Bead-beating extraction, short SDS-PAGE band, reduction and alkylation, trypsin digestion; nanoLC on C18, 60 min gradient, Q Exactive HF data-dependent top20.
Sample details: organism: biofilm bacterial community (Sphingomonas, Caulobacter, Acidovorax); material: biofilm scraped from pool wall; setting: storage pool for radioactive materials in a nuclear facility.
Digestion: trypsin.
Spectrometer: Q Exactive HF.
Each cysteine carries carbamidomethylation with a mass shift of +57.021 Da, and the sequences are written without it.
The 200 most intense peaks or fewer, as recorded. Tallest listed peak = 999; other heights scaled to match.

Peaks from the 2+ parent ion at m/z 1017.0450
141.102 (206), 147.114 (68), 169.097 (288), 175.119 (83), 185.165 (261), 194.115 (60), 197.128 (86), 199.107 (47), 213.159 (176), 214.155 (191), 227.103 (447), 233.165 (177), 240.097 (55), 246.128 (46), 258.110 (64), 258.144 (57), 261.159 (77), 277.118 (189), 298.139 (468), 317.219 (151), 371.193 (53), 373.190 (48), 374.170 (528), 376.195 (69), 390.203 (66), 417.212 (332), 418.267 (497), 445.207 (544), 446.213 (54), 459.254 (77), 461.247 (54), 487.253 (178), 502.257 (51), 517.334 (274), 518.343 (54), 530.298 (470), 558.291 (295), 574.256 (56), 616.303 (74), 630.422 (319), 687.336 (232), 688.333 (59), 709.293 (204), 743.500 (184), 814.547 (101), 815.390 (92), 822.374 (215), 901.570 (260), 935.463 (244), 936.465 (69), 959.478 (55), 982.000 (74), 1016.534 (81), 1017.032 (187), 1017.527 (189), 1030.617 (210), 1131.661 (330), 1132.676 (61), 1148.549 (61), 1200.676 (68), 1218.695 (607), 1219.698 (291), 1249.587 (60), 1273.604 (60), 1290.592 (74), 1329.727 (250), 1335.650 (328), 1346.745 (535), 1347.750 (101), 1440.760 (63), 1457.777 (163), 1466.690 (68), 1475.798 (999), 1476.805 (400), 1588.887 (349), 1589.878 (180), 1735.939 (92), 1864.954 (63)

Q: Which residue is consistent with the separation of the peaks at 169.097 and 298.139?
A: The match is glutamate (E): gap 129.042, residue mass 129.043.

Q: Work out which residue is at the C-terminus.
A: K, lysine.

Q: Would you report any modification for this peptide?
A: No.

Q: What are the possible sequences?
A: APEFIEQSTESAILVTGIK
Chance of being right: 0.99

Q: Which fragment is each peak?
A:
y14: 1475.798
y12: 1218.695
b4: 445.207
y13: 1346.745
PEF internal: 374.170
y4: 418.267
a5: 530.298
b3: 298.139
PE internal: 227.103
y14 13C: 1476.805
y15: 1588.887
a4: 417.212
y11: 1131.661
y6: 630.422
b5: 558.291
y12 13C: 1219.698
b2: 169.097
y5: 517.334
LV-CO internal: 185.165
y9: 901.570
y13-NH3: 1329.727
b6: 687.336
y10: 1030.617
a2: 141.102
EF internal: 277.118
y7: 743.500
y15 13C: 1589.878
PEFI internal: 487.253
FI-CO internal: 233.165
LV internal: 213.159
y14-H2O: 1457.777
y3: 317.219
y8: 814.547
y13 13C: 1347.750
b7: 815.390
y16: 1735.939
FI internal: 261.159
PEFIE internal: 616.303
b12: 1290.592
y12-H2O: 1200.676
y1: 147.114
EFI internal: 390.203
EQ internal: 258.110
y17: 1864.954
b6 13C: 688.333
VTG internal: 258.144
EQ-H2O internal: 240.097
b4 13C: 446.213
IEQ internal: 371.193
PE-CO internal: 199.107

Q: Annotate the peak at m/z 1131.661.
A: The m/z 1131.661 peak is y11, meaning the last 11 residues (TESAILVTGIK), charge 1+.

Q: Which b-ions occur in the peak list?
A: b2, b3, b4, b5, b6, b7 and b12.

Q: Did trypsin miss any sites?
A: Missed cleavages: none.